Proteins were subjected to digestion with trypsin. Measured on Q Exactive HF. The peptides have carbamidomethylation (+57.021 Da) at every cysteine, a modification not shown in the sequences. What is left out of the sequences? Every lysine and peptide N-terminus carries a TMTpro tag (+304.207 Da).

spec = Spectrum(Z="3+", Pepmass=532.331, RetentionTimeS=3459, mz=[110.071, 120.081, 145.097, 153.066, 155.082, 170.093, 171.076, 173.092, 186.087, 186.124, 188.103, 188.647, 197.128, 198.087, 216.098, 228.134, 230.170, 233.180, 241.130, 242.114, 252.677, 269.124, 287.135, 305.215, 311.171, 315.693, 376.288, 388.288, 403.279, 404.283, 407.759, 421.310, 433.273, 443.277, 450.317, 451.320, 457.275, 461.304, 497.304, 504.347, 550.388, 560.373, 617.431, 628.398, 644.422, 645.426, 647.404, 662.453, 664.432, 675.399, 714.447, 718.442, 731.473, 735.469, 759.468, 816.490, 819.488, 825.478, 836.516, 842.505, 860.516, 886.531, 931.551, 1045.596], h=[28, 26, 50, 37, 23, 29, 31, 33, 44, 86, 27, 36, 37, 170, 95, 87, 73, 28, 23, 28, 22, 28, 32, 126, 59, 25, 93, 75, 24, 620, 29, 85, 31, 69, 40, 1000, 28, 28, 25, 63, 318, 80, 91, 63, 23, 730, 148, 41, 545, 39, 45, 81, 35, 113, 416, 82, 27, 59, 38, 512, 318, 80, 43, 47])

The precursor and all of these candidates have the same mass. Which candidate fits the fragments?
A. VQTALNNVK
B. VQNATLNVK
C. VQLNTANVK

C = VQLNTANVK. Match counts for b and y ions: 6 for A, 6 for B and 11 for C.

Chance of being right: 0.99
Assignments:
  451.320 y1
  645.426 b3
  404.283 b1
  664.432 y3
  842.505 b5-H2O
  759.468 b4
  550.388 y2
  860.516 b5
  198.087 NT-H2O internal
  647.404 y3-NH3
  305.215 cleaved tag
  735.469 y4
  216.098 NT internal
  376.288 a1
  617.431 a3
  228.134 LN internal
  718.442 y4-NH3
  504.347 a2
  628.398 b3-NH3
  145.097 TA-CO internal
  1045.596 b7
  186.087 AN internal
  931.551 b6
  836.516 y5
  731.473 a4
  173.092 TA internal
  287.135 NTA internal
  269.124 NTA-H2O internal
  819.488 y5-NH3
  188.103 NT-CO internal
  155.082 TA-H2O internal